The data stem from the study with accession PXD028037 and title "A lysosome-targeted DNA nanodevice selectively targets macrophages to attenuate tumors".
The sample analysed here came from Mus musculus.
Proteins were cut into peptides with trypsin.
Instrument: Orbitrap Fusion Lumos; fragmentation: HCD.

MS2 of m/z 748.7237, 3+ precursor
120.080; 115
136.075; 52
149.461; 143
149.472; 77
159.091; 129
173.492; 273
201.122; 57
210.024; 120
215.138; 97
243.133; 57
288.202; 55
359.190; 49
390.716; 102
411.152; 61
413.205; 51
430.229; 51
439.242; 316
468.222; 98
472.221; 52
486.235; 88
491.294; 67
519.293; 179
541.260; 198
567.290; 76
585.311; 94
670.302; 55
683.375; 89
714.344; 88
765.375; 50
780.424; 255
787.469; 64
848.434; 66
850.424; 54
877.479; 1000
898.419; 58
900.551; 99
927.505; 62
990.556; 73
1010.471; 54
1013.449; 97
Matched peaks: 877.48 -> y8, 439.24 -> y8²⁺, 780.42 -> y7, 541.26 -> int PSDLQ, 519.29 -> int PPPNL, 159.09 -> immonium W, 390.72 -> y7²⁺, 468.22 -> b4-H2O, 1013.45 -> b9, 215.14 -> a2, 585.31 -> b5, 683.38 -> y6, 714.34 -> b6, 486.24 -> b4, 567.29 -> b5-H2O, 990.56 -> y9, 898.42 -> b8, 243.13 -> b2, 472.22 -> int WGVE, 430.23 -> y8-H2O²⁺, 413.21 -> int VEPS, 359.19 -> y3
Best hit: EIWGVEPSDLQIPPPNLPKD
Probability: 99%
Modifications: none | Formula: C103H158N24O32 | Backbone bonds with an ion: 11 of 19 | Source protein: Glycogen phosphorylase, brain form (Pygb, Q8CI94) | Location: 824-843 | Organism: Mus musculus | Neutral mass: 2243.149 Da